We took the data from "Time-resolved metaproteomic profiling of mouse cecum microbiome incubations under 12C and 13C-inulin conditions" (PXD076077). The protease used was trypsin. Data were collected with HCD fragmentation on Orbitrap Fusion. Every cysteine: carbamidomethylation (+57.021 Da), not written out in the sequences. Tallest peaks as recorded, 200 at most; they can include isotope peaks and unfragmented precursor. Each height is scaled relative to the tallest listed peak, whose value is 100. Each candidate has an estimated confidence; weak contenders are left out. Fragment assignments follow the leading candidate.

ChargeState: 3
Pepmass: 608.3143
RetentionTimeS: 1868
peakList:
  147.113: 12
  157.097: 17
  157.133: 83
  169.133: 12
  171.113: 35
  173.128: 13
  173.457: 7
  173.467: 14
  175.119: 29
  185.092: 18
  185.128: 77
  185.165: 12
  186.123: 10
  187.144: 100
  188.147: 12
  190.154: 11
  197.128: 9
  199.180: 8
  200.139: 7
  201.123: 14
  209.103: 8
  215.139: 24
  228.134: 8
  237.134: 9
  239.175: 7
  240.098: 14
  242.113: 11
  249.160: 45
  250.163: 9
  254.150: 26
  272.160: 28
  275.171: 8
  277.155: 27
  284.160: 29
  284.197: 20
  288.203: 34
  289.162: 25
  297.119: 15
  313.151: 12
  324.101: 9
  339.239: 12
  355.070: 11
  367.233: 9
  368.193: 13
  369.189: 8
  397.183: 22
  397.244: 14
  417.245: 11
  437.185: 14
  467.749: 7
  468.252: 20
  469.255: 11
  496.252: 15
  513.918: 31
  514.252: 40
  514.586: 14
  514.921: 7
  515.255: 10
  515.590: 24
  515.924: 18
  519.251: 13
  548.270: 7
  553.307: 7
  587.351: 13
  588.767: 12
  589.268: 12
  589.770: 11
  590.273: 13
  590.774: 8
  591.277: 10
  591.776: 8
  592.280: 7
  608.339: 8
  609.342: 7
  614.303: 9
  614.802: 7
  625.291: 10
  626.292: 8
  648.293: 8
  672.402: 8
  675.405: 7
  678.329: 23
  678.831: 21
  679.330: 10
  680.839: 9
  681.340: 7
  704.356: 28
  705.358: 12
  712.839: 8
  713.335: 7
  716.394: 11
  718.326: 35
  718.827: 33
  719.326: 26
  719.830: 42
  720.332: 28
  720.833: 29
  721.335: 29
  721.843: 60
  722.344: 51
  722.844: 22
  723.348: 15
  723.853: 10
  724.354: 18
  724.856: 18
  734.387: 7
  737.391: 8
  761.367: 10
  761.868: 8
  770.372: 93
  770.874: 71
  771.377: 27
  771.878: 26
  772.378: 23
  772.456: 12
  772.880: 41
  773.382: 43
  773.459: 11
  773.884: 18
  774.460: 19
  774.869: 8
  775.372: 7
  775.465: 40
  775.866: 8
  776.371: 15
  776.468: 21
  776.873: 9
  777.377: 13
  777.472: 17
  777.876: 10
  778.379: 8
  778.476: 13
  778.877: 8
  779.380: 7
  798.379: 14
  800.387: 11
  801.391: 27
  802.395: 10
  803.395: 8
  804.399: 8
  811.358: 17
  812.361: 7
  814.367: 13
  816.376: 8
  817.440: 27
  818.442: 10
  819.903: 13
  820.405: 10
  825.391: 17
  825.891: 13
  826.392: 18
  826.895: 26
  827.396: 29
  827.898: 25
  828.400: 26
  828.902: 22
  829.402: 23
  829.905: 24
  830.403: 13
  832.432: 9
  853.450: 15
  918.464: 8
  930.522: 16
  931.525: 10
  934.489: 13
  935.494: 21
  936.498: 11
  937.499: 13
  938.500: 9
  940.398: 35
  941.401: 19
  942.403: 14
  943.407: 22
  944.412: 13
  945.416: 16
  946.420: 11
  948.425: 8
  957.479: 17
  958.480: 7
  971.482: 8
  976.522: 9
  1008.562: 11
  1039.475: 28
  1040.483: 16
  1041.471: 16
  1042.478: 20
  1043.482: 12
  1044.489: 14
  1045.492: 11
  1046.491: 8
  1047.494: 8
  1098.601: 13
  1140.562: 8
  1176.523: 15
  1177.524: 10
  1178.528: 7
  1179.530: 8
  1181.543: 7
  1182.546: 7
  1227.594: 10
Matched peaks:
175.119: y1 +R
288.203: y2 +L
417.245: y3 +E
587.351: y5 +AV
716.394: y6 +E
853.450: y7 +H
1140.562: y10 +TGE
1227.594: y11 +S
614.303: y11²⁺
678.329: y13²⁺ +GA
721.843: y14²⁺ +S
770.372: y15²⁺ +P
513.918: y15³⁺
819.903: y16²⁺ +V
185.128: b2 +AI
284.197: b3 +V
712.839: y14-H2O²⁺
761.367: y15-H2O²⁺
157.133: a2
242.113: PSG internal
313.151: PSGA internal
514.252: y15³⁺ 13C
514.586: y15³⁺ 13C2
514.921: y15³⁺ 13C3
614.802: y11²⁺ 13C
678.831: y13²⁺ 13C
679.330: y13²⁺ 13C2
713.335: y14-H2O²⁺ 13C
722.344: y14²⁺ 13C
722.844: y14²⁺ 13C2
723.348: y14²⁺ 13C3
761.868: y15-H2O²⁺ 13C
770.874: y15²⁺ 13C
771.377: y15²⁺ 13C2
771.878: y15²⁺ 13C3
820.405: y16²⁺ 13C
Sequences that fit:
1) AIVPSGASTGEHEAVELR | very high, 99%
PTMs: none
Formula: C77H127N23O28
Calculated mass: 1821.9221 Da
Precursor mass error: -0.6 ppm
Measured neutral mass: 1821.921 Da
Stretches of unproven order: A1-I2, G6-A7, T9-E11, A14-V15
Another precursor seems to contribute: SPVILGVSEGAGK, 2+, precursor 607.34. Ions: y1 147.113, b2 185.092, y3 275.171, b3 284.160, b4 397.244, y6 548.270, y8 704.356, y9 817.440, y10 930.522